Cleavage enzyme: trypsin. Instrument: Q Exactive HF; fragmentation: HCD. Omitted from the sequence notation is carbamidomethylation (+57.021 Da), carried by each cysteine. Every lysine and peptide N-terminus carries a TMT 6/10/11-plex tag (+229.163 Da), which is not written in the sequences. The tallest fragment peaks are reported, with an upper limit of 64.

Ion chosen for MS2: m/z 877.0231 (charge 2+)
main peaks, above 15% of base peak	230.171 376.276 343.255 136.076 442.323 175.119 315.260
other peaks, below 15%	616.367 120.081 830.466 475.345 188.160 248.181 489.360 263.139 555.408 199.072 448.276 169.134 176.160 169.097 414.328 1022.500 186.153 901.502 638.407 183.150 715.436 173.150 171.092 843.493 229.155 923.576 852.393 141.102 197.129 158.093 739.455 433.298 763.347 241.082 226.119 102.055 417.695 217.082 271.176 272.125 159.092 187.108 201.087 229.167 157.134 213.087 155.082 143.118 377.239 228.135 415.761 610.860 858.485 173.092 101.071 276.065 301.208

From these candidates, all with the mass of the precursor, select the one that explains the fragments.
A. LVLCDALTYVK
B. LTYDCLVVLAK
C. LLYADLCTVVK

A
The counts of b and y ions that match are 11 for A, 2 for B and 3 for C.

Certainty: 99%
Identified fragments: 136.076 = Y immonium; 230.171 = tag ion; 315.260 = a1; 343.255 = b1; 376.276 = y1; 414.328 = a2; 442.323 = b2; 475.345 = y2; 555.408 = b3; 638.407 = y3; 715.436 = b4; 739.455 = y4; 830.466 = b5; 901.502 = b6; 923.576 = y6